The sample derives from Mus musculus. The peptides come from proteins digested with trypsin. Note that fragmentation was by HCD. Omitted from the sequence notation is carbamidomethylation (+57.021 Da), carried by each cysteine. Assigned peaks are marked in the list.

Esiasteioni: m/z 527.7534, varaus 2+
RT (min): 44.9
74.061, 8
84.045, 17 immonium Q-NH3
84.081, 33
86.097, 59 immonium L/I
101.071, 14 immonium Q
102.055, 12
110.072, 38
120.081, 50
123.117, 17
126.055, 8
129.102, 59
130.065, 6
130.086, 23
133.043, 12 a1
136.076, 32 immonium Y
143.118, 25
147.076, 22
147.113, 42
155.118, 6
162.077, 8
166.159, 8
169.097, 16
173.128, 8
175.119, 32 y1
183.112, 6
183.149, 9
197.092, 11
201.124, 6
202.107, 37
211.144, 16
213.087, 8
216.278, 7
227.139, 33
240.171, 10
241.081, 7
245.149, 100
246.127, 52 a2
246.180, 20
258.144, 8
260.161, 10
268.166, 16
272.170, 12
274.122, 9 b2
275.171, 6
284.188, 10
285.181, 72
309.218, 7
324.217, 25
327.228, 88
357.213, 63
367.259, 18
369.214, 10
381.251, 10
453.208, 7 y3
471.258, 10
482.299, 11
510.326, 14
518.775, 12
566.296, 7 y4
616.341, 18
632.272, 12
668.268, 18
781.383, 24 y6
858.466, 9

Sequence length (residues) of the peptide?
Residues: 8.

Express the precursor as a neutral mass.
The value is 1053.492 Da, the product of (m/z − 1.00728) and 2.

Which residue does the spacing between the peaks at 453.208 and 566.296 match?
Spacing 113.088 -> leucine or isoleucine (L/I), residue mass 113.084.

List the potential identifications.
CLSQLYDR (strong)

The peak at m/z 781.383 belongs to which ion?
Ion: y6. m/z: 781.383. Corresponds to the last 6 residues (SQLYDR), charge 1+.

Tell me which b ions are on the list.
b2.